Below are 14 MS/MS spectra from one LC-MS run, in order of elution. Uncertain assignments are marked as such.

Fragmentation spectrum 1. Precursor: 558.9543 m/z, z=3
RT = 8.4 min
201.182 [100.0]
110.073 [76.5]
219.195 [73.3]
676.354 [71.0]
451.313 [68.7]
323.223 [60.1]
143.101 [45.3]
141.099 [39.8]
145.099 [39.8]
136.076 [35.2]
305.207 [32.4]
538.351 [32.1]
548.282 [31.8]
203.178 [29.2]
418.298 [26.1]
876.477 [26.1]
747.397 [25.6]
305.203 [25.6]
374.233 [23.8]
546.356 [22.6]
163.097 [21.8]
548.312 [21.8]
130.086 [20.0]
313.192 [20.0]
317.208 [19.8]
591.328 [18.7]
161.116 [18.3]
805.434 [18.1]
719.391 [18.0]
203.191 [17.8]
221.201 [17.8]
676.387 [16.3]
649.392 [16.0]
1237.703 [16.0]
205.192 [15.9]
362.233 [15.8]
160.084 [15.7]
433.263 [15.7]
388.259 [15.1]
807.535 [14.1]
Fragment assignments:
- 451.313: y1
- 538.351: y2
- 362.233: b1
- 433.263: b2
- 676.354: b5
- 747.397: b6
- 649.392: y3-17
Top candidate: [iTRAQ8plex]-GADAGAFDQSK[iTRAQ8plex] [fairly high, 85%]
Mods: an iTRAQ 8-plex tag on the N-terminus and an iTRAQ 8-plex tag on K11

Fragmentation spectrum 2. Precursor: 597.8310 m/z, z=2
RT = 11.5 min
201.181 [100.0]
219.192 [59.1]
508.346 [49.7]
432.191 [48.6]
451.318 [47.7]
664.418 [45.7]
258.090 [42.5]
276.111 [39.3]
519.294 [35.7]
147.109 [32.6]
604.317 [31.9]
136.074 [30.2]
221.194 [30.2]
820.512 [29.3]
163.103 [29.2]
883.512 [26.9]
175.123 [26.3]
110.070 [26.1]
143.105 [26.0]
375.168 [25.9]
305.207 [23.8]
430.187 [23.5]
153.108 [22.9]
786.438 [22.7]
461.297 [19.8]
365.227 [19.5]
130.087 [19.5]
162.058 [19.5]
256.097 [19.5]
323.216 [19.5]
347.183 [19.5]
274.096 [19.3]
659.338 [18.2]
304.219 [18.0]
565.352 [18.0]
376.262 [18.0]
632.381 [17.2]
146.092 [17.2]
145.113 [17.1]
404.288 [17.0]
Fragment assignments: nothing assigned
Top candidate: unassigned

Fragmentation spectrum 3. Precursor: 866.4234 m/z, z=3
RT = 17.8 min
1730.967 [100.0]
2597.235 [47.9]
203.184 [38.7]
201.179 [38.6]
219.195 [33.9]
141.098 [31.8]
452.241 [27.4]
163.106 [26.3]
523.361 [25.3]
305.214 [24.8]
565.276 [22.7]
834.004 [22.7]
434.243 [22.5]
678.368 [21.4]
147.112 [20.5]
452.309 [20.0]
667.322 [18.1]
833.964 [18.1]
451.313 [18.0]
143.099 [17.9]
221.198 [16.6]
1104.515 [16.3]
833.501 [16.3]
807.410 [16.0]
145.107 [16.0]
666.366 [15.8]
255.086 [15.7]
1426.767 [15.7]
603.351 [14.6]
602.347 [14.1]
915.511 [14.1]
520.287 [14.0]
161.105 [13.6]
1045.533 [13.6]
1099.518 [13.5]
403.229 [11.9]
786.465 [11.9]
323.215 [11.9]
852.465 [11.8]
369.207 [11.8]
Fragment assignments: nothing assigned
Top candidate: no confident match

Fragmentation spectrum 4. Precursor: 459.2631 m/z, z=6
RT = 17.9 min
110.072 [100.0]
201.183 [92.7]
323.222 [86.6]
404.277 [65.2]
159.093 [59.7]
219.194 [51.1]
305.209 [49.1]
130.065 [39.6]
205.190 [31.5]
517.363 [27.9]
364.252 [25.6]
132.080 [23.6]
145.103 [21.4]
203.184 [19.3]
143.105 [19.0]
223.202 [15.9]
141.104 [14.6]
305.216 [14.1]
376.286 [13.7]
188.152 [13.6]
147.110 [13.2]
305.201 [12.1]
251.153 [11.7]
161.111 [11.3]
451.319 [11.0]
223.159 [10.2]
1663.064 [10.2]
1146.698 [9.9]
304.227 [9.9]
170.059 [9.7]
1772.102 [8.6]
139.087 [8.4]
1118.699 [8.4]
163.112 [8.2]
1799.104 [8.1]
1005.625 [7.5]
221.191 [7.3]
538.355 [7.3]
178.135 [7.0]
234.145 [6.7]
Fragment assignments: nothing assigned
Top candidate: unidentified

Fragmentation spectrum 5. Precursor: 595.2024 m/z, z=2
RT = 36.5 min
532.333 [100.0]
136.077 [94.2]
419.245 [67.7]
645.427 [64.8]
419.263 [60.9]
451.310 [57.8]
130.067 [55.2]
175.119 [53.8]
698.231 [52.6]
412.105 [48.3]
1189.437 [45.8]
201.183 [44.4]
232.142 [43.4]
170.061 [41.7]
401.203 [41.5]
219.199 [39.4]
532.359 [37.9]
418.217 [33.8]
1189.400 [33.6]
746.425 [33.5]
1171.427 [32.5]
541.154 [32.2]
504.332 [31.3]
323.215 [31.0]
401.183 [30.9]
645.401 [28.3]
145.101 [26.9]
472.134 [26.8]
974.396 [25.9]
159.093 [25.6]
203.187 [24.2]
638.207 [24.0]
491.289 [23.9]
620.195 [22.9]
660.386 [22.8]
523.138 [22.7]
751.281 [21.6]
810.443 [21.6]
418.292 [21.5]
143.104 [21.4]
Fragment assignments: nothing assigned
Top candidate: no peptide assigned

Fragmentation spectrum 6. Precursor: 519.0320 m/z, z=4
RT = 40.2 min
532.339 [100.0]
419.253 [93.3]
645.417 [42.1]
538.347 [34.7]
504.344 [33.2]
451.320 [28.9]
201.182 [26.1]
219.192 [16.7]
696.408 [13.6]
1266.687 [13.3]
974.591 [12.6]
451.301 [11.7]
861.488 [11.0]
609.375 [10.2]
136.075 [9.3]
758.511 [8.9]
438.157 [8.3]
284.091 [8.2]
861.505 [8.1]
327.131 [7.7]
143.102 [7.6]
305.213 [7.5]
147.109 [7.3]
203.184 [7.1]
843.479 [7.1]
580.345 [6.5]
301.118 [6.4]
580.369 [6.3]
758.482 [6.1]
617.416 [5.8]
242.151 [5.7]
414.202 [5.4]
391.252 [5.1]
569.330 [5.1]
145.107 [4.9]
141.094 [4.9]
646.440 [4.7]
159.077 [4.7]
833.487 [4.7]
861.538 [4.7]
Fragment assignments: nothing assigned
Top candidate: unidentified

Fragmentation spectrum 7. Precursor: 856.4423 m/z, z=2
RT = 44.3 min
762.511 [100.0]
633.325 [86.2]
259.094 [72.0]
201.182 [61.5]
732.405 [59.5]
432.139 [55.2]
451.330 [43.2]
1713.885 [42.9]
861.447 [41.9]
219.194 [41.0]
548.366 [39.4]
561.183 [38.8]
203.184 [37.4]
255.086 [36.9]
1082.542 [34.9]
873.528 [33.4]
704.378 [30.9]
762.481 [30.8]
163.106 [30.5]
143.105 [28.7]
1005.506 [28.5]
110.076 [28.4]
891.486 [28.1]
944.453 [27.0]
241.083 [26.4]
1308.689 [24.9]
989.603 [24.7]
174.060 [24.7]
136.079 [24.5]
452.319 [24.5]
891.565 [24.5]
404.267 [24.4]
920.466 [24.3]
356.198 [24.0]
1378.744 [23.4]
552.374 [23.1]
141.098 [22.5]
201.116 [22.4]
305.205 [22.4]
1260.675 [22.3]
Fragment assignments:
- 451.330: y1
- 552.374: y2
- 762.511: y4
- 891.565: y5
- 174.060: b1
- 432.139: b3
- 561.183: b4
- 873.528: y5-18
Top candidate: [Acetyl]-MEEEFIEPLTK[iTRAQ8plex] [medium, 75%]

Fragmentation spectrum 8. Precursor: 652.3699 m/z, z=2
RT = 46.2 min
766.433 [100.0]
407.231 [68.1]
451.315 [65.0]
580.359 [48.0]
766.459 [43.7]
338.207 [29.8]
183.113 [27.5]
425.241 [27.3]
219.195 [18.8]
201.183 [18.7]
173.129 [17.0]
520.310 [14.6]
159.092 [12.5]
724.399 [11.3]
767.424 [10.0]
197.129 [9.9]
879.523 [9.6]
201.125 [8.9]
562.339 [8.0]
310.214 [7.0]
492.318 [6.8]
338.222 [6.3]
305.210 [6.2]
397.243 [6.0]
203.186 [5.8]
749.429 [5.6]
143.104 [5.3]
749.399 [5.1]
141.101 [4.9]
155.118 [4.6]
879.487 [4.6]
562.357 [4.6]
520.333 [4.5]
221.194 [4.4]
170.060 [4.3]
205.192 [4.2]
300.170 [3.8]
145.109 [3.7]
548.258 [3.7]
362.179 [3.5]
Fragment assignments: nothing assigned
Top candidate: none found

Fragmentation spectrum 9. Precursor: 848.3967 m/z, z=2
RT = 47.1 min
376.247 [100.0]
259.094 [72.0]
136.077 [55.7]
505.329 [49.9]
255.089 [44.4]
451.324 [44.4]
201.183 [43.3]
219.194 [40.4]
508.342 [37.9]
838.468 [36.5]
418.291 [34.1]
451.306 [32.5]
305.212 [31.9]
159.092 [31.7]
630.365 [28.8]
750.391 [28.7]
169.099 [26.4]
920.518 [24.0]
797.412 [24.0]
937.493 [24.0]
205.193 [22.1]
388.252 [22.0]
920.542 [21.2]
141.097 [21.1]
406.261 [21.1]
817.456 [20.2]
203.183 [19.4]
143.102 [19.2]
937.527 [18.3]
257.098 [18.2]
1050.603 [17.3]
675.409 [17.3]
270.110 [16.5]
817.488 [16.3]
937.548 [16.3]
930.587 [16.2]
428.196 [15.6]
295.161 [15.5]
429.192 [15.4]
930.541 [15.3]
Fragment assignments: nothing assigned
Top candidate: no peptide assigned

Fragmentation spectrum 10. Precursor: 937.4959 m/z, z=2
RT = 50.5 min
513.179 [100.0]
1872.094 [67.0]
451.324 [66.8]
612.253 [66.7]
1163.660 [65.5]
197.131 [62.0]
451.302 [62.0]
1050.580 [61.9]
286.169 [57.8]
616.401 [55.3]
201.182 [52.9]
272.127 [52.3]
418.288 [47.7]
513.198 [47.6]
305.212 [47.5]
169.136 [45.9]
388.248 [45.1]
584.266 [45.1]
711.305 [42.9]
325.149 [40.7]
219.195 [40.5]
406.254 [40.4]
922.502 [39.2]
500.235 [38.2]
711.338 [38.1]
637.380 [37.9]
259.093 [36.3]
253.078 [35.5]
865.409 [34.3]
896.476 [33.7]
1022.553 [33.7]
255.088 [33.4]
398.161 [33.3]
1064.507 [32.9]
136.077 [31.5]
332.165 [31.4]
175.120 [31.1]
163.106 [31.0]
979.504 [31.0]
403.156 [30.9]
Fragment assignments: nothing assigned
Top candidate: unassigned

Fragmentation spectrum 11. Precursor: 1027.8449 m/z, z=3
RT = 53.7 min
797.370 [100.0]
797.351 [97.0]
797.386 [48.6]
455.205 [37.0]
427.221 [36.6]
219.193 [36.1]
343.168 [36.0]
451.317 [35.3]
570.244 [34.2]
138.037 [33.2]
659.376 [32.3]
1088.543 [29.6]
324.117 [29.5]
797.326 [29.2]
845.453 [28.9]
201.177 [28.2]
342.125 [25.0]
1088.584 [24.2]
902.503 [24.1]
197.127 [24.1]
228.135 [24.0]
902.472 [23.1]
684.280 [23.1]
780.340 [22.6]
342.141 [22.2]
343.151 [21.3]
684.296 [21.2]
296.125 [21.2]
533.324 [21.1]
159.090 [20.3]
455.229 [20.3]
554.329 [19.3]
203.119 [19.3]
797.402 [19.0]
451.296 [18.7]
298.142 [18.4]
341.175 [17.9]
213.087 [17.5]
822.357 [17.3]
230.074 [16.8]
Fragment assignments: nothing assigned
Top candidate: unidentified

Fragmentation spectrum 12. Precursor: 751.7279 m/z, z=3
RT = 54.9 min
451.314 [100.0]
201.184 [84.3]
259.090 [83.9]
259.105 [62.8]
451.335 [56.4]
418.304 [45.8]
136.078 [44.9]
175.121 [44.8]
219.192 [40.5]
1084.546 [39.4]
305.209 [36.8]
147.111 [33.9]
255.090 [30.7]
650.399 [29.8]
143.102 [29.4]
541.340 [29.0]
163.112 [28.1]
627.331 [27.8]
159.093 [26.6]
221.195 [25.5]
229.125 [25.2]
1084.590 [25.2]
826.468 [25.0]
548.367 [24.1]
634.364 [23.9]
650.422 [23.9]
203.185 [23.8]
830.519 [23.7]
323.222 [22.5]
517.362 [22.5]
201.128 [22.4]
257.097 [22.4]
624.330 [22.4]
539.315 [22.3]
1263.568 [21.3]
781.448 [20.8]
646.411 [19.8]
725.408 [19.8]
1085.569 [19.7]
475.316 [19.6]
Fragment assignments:
- 175.121: y1
- 475.316: b2
- 830.519: b6
Top candidate: [iTRAQ8plex]-GIALGNPVLEFEADFNSR [very low, 25%]; or [iTRAQ8plex]-LVGRSGDTM[Oxidation]ASTRAPWAR isolated at M+1 [very low, 15%]

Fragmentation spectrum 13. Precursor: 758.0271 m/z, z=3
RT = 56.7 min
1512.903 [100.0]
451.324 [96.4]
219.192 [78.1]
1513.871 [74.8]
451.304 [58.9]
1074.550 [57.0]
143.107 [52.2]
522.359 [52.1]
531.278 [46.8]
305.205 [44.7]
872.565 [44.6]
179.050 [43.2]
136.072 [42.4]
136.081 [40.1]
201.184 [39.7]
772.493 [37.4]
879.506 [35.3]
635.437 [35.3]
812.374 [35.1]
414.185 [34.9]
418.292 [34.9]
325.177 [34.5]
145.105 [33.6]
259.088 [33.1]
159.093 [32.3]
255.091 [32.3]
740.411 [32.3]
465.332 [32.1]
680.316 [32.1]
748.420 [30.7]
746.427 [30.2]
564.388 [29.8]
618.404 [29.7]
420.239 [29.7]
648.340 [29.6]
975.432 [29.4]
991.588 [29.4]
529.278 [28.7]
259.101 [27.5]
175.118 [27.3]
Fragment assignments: nothing assigned
Top candidate: unknown

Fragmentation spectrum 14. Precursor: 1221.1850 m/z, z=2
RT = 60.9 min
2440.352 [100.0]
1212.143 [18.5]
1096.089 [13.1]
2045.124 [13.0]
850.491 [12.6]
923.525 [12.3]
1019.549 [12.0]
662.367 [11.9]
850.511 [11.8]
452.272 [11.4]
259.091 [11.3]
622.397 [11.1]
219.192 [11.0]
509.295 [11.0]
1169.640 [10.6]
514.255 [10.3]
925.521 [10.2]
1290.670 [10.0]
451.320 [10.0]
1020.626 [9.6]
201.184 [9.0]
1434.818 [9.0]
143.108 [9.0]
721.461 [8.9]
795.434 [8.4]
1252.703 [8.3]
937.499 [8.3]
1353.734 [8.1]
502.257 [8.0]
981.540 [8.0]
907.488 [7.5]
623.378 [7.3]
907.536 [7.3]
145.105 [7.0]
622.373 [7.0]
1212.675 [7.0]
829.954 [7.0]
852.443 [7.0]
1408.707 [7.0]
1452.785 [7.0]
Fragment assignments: nothing assigned
Top candidate: no confident match

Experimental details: The analysed material came from Arachis hypogaea. The protease here was trypsin. Instrument used: TripleTOF 5600.